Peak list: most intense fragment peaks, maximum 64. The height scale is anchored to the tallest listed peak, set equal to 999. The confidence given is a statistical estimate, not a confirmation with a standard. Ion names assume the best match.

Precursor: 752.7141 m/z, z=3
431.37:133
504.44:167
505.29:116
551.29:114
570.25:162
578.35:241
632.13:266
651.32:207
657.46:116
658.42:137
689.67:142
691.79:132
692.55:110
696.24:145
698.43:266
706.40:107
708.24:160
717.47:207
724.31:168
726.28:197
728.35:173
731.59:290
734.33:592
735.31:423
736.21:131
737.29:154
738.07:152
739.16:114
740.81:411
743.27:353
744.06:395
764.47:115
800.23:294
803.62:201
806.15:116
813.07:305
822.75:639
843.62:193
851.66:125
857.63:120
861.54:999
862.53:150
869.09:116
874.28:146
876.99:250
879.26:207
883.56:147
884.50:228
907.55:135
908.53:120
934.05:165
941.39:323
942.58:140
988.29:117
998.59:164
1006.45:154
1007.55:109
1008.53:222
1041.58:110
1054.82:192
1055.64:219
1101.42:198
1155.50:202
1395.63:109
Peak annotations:
- 651.32: y5
- 764.47: y6
- 861.54: y7
- 431.37: y7++
- 1008.53: y8
- 1155.50: y9
- 578.35: y9++
- 691.79: y11++
- 813.07: y13++
- 934.05: y15++
- 632.13: b5
- 874.28: b7
- 988.29: b8
- 1101.42: b9
- 551.29: b9++
- 1395.63: b11
- 698.43: b11++
- 803.62: b13++
- 876.99: b14++
- 941.39: b15++
- 1041.58: b17++
- 728.35: b6-NH3
- 862.53: y7 M+1
Putative peptide: NFQEILENIFM[+15.9949]PLFEVTR
P(correct): 99%
Modified residues: oxidation on M11
Molecular formula: C104H158N24O30S
Calculated mass: 2255.1296 Da
Error: -4.1 ppm
Explained intensity: 38%
Bonds covered: 12 of 17
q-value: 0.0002
Residues the ladder does not order: N1-Q3, E4-I5, L6-E7, V16-T17

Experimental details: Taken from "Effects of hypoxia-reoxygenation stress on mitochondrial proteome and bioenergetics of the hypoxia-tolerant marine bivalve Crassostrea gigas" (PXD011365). Taxonomy: Magallana gigas. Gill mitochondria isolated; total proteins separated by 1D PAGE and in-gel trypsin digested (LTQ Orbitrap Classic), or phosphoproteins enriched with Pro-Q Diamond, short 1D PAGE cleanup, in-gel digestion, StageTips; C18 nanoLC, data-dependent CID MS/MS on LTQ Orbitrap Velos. Recorded for this sample: material: gill mitochondria; extract: phosphoprotein-enriched mitochondrial proteins. The peptides come from proteins digested with trypsin. Fragment masses are of low resolution, good to about 0.5 m/z.